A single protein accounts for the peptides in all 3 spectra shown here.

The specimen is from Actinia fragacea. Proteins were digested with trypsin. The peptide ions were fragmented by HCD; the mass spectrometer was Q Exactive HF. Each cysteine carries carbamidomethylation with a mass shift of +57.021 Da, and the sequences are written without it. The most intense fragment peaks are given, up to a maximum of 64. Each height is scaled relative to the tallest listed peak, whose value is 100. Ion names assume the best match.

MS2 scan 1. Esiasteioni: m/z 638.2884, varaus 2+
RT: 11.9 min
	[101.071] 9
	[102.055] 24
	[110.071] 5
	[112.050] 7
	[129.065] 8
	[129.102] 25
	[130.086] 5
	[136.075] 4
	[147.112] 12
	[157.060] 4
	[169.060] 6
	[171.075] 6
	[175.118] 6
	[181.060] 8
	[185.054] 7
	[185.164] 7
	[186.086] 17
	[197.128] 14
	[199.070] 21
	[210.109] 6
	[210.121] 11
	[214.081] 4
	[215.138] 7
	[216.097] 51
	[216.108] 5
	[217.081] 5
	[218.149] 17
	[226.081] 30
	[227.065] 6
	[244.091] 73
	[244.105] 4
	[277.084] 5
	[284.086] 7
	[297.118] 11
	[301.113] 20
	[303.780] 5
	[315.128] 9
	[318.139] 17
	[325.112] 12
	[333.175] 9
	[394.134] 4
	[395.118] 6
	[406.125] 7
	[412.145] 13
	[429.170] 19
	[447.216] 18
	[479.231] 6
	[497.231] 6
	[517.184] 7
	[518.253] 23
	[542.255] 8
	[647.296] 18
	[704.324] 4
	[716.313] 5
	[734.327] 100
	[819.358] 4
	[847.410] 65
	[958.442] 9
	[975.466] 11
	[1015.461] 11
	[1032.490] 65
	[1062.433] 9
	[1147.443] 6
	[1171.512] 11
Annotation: 101.07 (immonium Q), 102.06 (immonium E), 129.10 (y1-18), 130.09 (y1-17), 147.11 (y1), 186.09 (GQ internal), 199.07 (SE-18 internal), 216.10 (a2), 217.08 (SE internal), 218.15 (y2), 226.08 (b2-18), 227.07 (b2-17), 244.09 (b2), 284.09 (b3-17), 297.12 (EGQ-18 internal), 301.11 (b3), 315.13 (EGQ internal), 333.18 (y3), 412.15 (b4-17), 429.17 (b4), 447.22 (y4), 479.23 (y9-18^2+), 518.25 (y5), 542.26 (b5), 647.30 (y6), 716.31 (y7-18), 734.33 (y7), 847.41 (y8), 958.44 (y9-17), 975.47 (y9), 1015.46 (y10-17), 1032.49 (y10)
Proposed peptide: NEGQISEANDAK - 0.99

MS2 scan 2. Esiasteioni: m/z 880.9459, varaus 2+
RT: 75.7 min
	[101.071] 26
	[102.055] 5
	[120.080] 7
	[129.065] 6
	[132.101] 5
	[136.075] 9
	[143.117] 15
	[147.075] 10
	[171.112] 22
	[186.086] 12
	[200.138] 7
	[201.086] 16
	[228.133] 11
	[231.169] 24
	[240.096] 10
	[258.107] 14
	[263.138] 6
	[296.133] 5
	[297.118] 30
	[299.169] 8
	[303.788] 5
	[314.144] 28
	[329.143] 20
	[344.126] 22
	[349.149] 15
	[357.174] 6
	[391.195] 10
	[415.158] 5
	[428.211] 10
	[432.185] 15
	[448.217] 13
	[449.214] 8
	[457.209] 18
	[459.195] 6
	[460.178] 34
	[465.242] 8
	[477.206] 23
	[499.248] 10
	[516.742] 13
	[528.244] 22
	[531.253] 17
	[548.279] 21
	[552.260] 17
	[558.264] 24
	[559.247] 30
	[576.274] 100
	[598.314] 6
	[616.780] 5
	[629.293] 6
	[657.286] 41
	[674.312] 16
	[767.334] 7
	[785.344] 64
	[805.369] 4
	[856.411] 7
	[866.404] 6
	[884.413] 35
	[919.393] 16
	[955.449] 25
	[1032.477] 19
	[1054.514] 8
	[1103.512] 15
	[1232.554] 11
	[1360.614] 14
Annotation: 101.07 (a1), 102.06 (immonium E), 132.10 (y1), 136.08 (immonium Y), 143.12 (VA-28 internal), 171.11 (VA internal), 186.09 (b2), 200.14 (QV-28 internal), 201.09 (AE internal), 228.13 (QV internal), 231.17 (y2), 240.10 (EQ-18 internal), 258.11 (EQ internal), 263.14 (YV internal), 296.13 (b3-18), 297.12 (b3-17), 299.17 (QVA internal), 314.14 (b3), 329.14 (AEQ internal), 344.13 (PMD internal), 349.15 (GQY internal), 357.17 (EQV internal), 391.20 (QYV internal), 428.21 (AEQV internal), 448.22 (GQYV internal), 449.21 (a4), 457.21 (PMDI internal), 459.20 (b4-18), 460.18 (b4-17), 477.21 (b4), 528.24 (PMDIA internal), 548.28 (a5), 558.26 (b5-18), 559.25 (b5-17), 576.27 (b5), 657.29 (PMDIAE internal), 919.39 (b8), 1032.48 (b9), 1103.51 (b10), 1232.55 (b11), 1360.61 (b12)
Proposed peptide: QGQYVPMDIAEQVAVI - 0.99

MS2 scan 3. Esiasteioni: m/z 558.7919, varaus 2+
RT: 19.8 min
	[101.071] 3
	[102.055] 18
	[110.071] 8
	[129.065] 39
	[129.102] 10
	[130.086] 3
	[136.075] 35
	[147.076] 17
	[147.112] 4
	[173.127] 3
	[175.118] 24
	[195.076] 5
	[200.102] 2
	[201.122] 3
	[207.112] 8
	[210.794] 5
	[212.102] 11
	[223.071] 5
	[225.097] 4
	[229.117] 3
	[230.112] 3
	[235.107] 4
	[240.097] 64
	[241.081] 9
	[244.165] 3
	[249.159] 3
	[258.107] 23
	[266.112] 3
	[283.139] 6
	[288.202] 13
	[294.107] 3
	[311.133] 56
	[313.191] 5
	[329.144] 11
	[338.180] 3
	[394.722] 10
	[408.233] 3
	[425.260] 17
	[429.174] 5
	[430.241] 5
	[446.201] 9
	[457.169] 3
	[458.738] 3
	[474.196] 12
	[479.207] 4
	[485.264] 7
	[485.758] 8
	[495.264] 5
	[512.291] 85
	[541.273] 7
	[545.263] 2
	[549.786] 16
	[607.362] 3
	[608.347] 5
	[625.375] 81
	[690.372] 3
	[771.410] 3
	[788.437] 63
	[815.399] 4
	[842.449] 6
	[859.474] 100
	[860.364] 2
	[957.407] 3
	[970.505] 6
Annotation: 101.07 (immonium Q), 102.06 (a1), 110.07 (immonium H), 136.08 (immonium Y), 173.13 (LS-28 internal), 175.12 (y1), 200.10 (QA internal), 201.12 (LS internal), 207.11 (AY-28 internal), 225.10 (SH internal), 230.11 (a2), 235.11 (AY internal), 240.10 (b2-18), 241.08 (b2-17), 258.11 (b2), 288.20 (y2), 311.13 (b3-18), 313.19 (y5^2+), 329.14 (b3), 338.18 (LSH internal), 394.72 (y6^2+), 408.23 (y3-17), 425.26 (y3), 430.24 (y7^2+), 474.20 (b4-18), 485.26 (y8-18^2+), 485.76 (y8-17^2+), 495.26 (y4-17), 512.29 (y4), 549.79 (prec-18^2+), 607.36 (y5-18), 608.35 (y5-17), 625.38 (y5), 771.41 (y6-17), 788.44 (y6), 842.45 (y7-17), 859.47 (y7), 970.51 (y8-17)
Proposed peptide: EQAYLSHIR - 0.99

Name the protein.
ATP synthase subunit alpha (LOC116299282, A0A6P8ICY6, Actinia tenebrosa).

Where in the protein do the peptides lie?
QGQYVPMDIAEQVAVI (475-490), EQAYLSHIR (510-518), NEGQISEANDAK (530-541).

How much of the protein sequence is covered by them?
37 of the 554 residues, or 7%.